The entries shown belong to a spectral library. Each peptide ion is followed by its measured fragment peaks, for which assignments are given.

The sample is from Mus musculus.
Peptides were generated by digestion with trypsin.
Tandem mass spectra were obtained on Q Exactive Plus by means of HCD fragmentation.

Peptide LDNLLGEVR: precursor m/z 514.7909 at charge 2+
-----
72.081; 15 Imm-V
84.045; 11 Imm-E-H2O
84.081; 8
86.097; 100 Imm-L/I
87.056; 14 Imm-N
88.040; 3 Imm-D
101.071; 7
102.055; 7 Imm-E
104.053; 3
110.071; 22
120.081; 21
129.066; 3
129.102; 9
130.086; 5
136.076; 5
143.118; 4
147.112; 6
157.133; 3
158.092; 3 y1-NH3
159.112; 3
173.092; 3
175.119; 25 y1
183.112; 9
193.108; 3
199.180; 3
200.139; 11 NL-CO internal
201.087; 3
201.123; 14 a2
228.134; 5 NL internal
229.118; 18 b2
230.077; 6 DN internal
242.150; 6
257.161; 8 y2-NH3
260.197; 3
274.187; 25 y2
285.133; 3
288.203; 3
315.166; 3 a3
325.150; 3 b3-H2O
341.218; 3 NLL internal
343.161; 28 b3
382.133; 4
393.213; 3
403.229; 3 y3
411.223; 6
428.251; 8 a4
456.245; 5 b4
460.251; 47 y4
498.303; 3
512.293; 8
524.309; 4
573.334; 52 y5
597.259; 2
623.326; 5
640.351; 8
642.855; 3
644.228; 6
686.424; 11 y6
783.435; 3 y7-NH3
791.299; 4
800.461; 19 y7
898.462; 4 y8-NH3
915.487; 13 y8
926.457; 4
-----
Assignment confidence: 0.99

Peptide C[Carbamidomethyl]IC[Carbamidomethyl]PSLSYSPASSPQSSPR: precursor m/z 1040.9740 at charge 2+
-----
148.831; 3
150.072; 4
155.594; 4
175.118; 5 y1
218.901; 3
246.127; 57 a2
272.172; 7 y2
274.121; 44 b2
298.176; 4 PSL internal
327.113; 5 C[Carbamidomethyl]PS-H2O internal
343.143; 4
345.122; 6 C[Carbamidomethyl]PS internal
399.160; 5
434.152; 47 b3
440.199; 5
458.207; 6 IC[Carbamidomethyl]PS internal
527.224; 4
671.342; 33 y6
672.359; 5
758.376; 15 y7
824.401; 6 y16++
825.414; 4
845.404; 5 y8
1013.499; 94 y10
1100.533; 70 y11
1263.595; 34 y12
1350.630; 87 y13
1463.726; 18 y14
1464.696; 6
1550.749; 5 y15
1647.797; 100 y16
1807.819; 7 y17
2093.992; 5
-----
Assignment confidence: 0.99

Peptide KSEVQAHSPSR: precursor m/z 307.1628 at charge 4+
-----
85.029; 6
85.085; 9
86.097; 28
88.040; 14
101.072; 17 Imm-Q
101.108; 7 a1
102.055; 13 Imm-E
110.072; 88 Imm-H
112.087; 6 Imm-R-NH3
120.081; 8
129.103; 51
130.087; 10
136.076; 10
147.113; 11
154.098; 9
155.082; 8
158.093; 6 y1-NH3
175.119; 31 y1
181.110; 9 AH-CO internal
182.093; 10
183.113; 19
191.110; 47
192.077; 10
195.113; 9
198.124; 8 b2-H2O
199.108; 10 b2-NH3
199.624; 17
200.115; 6
201.124; 21
208.629; 10
209.104; 29 AH internal
213.123; 8
216.135; 18 b2
225.099; 12 HS internal
233.160; 6
234.145; 6
262.150; 9 y2
283.146; 27 y5-H2O++
292.151; 37 y5++
297.157; 8
300.834; 6
304.162; 12
309.157; 11
310.146; 7
315.166; 7
318.185; 7
318.665; 10 y6-H2O++
320.136; 26
327.165; 10 b3-H2O
327.670; 18 y6++
345.177; 35 b3
359.205; 61 y3
373.689; 6
374.180; 31
379.173; 8
382.694; 14 y7-H2O++
383.186; 61 y7-NH3++
384.185; 17
407.169; 15
428.225; 8 y4-H2O
429.211; 6 y4-NH3
446.236; 100 y4
461.273; 6
583.296; 23 y5
-----
Assignment confidence: 0.99

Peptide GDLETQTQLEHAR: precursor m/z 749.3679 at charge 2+
-----
110.071; 13 Imm-H
129.102; 36
130.086; 7
136.076; 6
138.055; 5
147.113; 17
175.119; 39 y1
201.124; 16
212.104; 5 TQ-H2O internal
213.087; 15
215.139; 7 LE-CO internal
230.114; 23 TQ internal
240.133; 12
243.110; 7
243.131; 30 LE internal
246.156; 27 y2
258.145; 14 a3
274.103; 6
286.139; 39 b3
341.146; 6
359.193; 8
369.177; 7
383.215; 51 y3
386.204; 21
387.189; 7 a4
397.172; 5 b4-H2O
415.185; 17 b4
483.245; 16 y8-NH3++
491.227; 5
498.218; 6 b5-H2O
512.258; 43 y4
516.233; 8 b5
533.773; 5 y9-NH3++
542.283; 21 y9++
555.288; 6
588.792; 6
589.277; 9
598.292; 6 y10-NH3++
606.800; 13 y10++
625.339; 48 y5
631.352; 5
654.335; 6 y11-H2O++
663.347; 8 y11++
685.400; 5
699.858; 22
731.364; 15
736.379; 6 y6-NH3
740.373; 13 precursor-H2O++
753.400; 53 y6
768.429; 5
794.415; 15
836.433; 5 y7-H2O
854.445; 100 y7
873.389; 5 b8
957.484; 20
965.486; 16 y8-NH3
966.476; 15
982.504; 65 y8
1083.551; 86 y9
1085.577; 6
1184.621; 6
1194.591; 6 y10-H2O
1195.573; 5 y10-NH3
1212.597; 33 y10
-----
Assignment confidence: 0.99

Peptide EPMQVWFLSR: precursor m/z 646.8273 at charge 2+
-----
97.730; 26
101.071; 21 Imm-Q
102.055; 6 a1
104.053; 69 Imm-M
110.072; 22
120.081; 55 Imm-F
129.066; 5
129.102; 31
130.065; 16
130.086; 14
136.076; 45
143.117; 5
147.112; 13
149.074; 25
159.091; 20 Imm-W
166.086; 7
173.128; 27 LS-CO internal
175.119; 27 y1
181.097; 14
183.113; 12 LS-H2O internal
183.149; 11
185.164; 14
187.143; 6
197.129; 6
199.108; 6 a2
199.181; 5
200.139; 5 QV-CO internal
201.123; 24 LS internal
209.092; 16 b2-H2O
212.103; 5
217.134; 5
228.134; 13 QV internal
244.165; 6
260.106; 49 MQ internal
262.151; 19 y2
263.139; 76
292.128; 15
314.154; 13
322.154; 6
340.132; 35 b3-H2O
341.140; 5
357.159; 30 PMQ internal
375.234; 22 y3
440.195; 15
468.189; 23 b4-H2O
475.181; 6
481.249; 13
522.235; 4
522.303; 43 y4
537.313; 13
567.260; 16 b5-H2O
626.318; 5
706.357; 4
708.384; 100 y5
749.410; 5
807.452; 53 y6
854.415; 12
864.432; 16
918.477; 18 y7-NH3
935.504; 22 y7
961.506; 25
962.498; 12
1064.561; 13
1066.544; 18 y8
-----
Assignment confidence: 0.99

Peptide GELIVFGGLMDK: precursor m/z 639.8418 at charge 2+
-----
97.728; 11
101.071; 10
102.055; 11 Imm-E
110.071; 19
120.081; 100 Imm-F
129.102; 45 y1-H2O
130.065; 9
130.086; 18 y1-NH3
136.075; 64
141.102; 9
143.118; 17
147.112; 28 y1
157.133; 12
159.091; 28
171.113; 9
173.128; 14
175.119; 16
183.112; 12
185.164; 15
187.071; 24 b2
199.180; 26
200.138; 12
201.123; 20
207.112; 10
213.087; 10
215.138; 9
217.133; 30
227.102; 8
227.175; 13
228.133; 13 GGL internal
230.112; 9
235.106; 13
245.128; 10
262.140; 12 y2
267.148; 17
279.133; 74
295.142; 10
300.153; 34 b3
302.150; 14 GLM internal
320.159; 11
332.159; 9
333.217; 10
361.187; 10 VFGG internal
415.185; 8
424.217; 8
425.203; 9
545.290; 77
620.305; 14 y6
629.291; 11
660.314; 19
703.346; 8
727.322; 11
745.335; 18
767.372; 18 y7
768.365; 12
776.361; 18
791.367; 10
846.399; 26
866.438; 31 y8
889.439; 14
904.457; 10
959.484; 16
979.519; 10 y9
1033.595; 8
-----
Assignment confidence: 0.99